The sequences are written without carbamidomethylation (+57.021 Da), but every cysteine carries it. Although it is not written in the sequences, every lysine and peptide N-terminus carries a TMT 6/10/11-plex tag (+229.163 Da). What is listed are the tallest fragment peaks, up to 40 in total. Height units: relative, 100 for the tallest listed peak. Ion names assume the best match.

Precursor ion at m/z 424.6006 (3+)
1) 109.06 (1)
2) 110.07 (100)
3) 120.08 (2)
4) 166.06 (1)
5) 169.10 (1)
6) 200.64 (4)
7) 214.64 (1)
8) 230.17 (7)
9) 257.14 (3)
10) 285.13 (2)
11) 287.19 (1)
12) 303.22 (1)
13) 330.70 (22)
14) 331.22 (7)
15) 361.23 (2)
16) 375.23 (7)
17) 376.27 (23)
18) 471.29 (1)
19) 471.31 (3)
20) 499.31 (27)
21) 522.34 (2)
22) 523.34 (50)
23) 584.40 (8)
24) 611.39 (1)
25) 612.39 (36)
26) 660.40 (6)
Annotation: y1 = 376.27, y2 = 523.34, y3 = 660.40, y3++ = 330.70, y6++ = 471.29, b1 = 331.22, b3 = 499.31, b4 = 612.39, b5++ = 375.23, a1 = 303.22, a3 = 471.31, a4 = 584.40, internal PA = 169.10, internal HF-CO = 257.14, internal HF = 285.13, imm. H = 110.07, imm. F = 120.08, whole tag = 230.17
Possible sequences:
1) TPALHFK - very likely, 95%
Formula: C55[13C]8H100N12[15N]2O13
Bond coverage: 5 of 6
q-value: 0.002
Protein match: Apolipoprotein B-100 (APOB, P04114)
Protein's organism: Homo sapiens

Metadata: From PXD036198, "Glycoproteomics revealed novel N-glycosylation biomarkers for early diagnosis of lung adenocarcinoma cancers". Species: Homo sapiens. Experimental condition: material: blood plasma; extract: HILIC-enriched N-glycopeptides, deglycosylated with PNGase F; mixed groups: stage I lung adenocarcinoma and healthy controls. The sample was digested using trypsin. These are HCD spectra acquired on Q Exactive HF.